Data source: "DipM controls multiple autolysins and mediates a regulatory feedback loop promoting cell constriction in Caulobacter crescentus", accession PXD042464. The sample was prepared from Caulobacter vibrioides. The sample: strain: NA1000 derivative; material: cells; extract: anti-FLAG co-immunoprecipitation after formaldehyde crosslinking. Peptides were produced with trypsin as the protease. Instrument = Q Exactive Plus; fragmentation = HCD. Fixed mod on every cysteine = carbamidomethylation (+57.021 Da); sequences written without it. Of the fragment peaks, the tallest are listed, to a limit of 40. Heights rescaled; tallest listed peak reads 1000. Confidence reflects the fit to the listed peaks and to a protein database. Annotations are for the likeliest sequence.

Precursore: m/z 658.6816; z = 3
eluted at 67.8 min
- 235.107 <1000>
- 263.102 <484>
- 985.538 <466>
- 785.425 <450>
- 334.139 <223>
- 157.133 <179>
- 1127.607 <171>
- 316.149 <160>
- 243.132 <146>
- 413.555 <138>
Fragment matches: 785.425 (y7); 985.538 (y9 +SI); 1127.607 (y11 +AA); 263.102 (b2 +DF); 334.139 (b3 +A); 235.107 (a2); 243.132 (internal LE)
Peptide matches:
- DFALEALSAASITATHLSR (confidence 90%)
Modified residues: none | Elemental formula: C86H140N24O29 | Error: +0.6 ppm | Explained intensity: 86% | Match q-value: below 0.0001 | Species: Caulobacter vibrioides